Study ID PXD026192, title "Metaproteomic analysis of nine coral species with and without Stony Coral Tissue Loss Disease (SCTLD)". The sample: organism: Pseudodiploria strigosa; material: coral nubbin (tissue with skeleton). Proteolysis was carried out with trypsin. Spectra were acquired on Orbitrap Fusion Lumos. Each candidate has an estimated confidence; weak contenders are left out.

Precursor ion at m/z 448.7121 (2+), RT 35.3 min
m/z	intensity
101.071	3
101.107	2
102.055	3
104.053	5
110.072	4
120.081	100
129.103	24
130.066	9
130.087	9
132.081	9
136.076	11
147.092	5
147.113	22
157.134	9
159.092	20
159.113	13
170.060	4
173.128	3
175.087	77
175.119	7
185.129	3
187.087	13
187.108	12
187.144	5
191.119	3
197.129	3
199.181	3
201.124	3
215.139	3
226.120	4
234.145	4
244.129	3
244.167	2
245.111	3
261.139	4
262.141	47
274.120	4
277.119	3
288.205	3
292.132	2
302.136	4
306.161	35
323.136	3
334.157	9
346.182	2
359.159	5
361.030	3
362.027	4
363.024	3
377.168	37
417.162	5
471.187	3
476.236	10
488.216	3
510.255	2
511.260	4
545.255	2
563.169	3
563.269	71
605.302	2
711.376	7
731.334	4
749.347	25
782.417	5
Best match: FWSVDDK
Confidence: confident
Other possibilities: -
PTMs: none | Calculated monoisotopic mass: 895.4076 Da | Bonds covered: 6 of 6 | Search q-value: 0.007 | Order taken from the database: none
Peak labels:
147.113	y1
262.141	y2
377.168	y3
476.236	y4
563.269	y5
749.347	y6
334.157	b2
129.103	y1-H2O
130.087	y1-NH3
244.129	y2-H2O
245.111	y2-NH3
359.159	y3-H2O
545.255	y5-H2O
731.334	y6-H2O
306.161	a2
159.113	internal-SV-CO
187.108	internal-SV
274.120	internal-WS
302.136	internal-SVD
417.162	internal-SVDD
488.216	internal-WSVD
101.107	imm. K
120.081	imm. F
159.092	imm. W